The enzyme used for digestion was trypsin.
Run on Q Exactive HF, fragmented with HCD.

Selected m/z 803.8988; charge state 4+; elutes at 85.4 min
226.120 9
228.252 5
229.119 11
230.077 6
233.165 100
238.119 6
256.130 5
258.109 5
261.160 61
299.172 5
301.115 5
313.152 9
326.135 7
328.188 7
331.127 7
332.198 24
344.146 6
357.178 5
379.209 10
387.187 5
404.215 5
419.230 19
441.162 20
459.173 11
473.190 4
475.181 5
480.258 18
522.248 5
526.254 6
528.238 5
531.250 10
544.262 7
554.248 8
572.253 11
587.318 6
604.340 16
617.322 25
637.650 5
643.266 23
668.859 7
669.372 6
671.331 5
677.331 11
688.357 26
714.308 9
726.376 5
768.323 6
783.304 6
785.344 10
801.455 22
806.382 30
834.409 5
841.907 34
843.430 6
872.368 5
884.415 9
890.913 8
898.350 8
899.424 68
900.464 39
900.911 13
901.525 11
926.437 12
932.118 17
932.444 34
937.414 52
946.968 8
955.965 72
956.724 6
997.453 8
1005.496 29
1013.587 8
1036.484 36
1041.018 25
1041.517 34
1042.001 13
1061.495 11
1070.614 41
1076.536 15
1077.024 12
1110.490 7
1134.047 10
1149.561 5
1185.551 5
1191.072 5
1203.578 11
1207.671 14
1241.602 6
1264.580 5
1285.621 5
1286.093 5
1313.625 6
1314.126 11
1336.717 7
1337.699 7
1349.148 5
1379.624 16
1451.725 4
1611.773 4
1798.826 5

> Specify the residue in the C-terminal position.
Arginine, i.e. R.

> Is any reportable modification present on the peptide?
Yes. Modification(s): carbamidomethylation on C18.

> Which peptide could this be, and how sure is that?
{"FIASPAGSTNDAAVIDAC(+57.02)DEHGIVLAHTGFR": "90%"}

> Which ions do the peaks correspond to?
233.165 [a_2] | 955.965 [y_17(2+)] | 899.424 [y_16(2+)] | 261.160 [b_2] | 1070.614 [y_10] | 1041.517 [y_19(2+) M+1] | 841.907 [y_15(2+)] | 806.382 [y_14(2+)] | 1005.496 [y_18(2+)] | 688.357 [y_6] | 617.322 [y_5] | 1041.018 [y_19(2+)] | 332.198 [b_3] | 419.230 [b_4] | 480.258 [y_4] | 932.118 [y_27(3+)] | 604.340 [y_11(2+)] | 1076.536 [y_20(2+)] | 1207.671 [y_11] | 1061.495 [b_11] | 1203.578 [b_13] | 229.119 [internal ID] | 1314.126 [y_25(2+) M+1] | 1134.047 [y_21(2+)] | 379.209 [y_3] | 313.152 [internal SPAG] | 226.120 [internal PAG] | 946.968 [y_17-H2O(2+)] | 890.913 [y_16-NH3(2+)] | 1013.587 [y_9] | 1336.717 [y_12] | 668.859 [y_12(2+)] | 328.188 [internal VID] | 331.127 [internal TND] | 238.119 [internal ASP-H2O] | 230.077 [internal ND] | 1313.625 [y_25(2+)] | 1241.602 [y_23(2+)] | 587.318 [b_6] | 637.650 [y_17(3+)] | 1191.072 [y_22(2+)] | 256.130 [internal ASP] | 258.109 [internal DAA] | 1285.621 [b_14-NH3] | 1349.148 [y_26(2+)] | 726.376 [y_13(2+)] | 301.115 [internal NDA] | 671.331 [y_6-NH3] | 1185.551 [b_13-H2O] | 357.178 [internal DAAV] | 1611.773 [y_14]

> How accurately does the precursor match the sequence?
We calculate m/z 803.8912, so the error is +9.5 ppm.

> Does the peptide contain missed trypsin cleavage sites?
Zero missed sites.

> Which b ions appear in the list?
b2, b3, b4, b6, b11 and b13.

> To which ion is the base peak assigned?
m/z 233.165 is assigned as a_2, that is, the first 2 residues (FI), charge 1+, minus CO.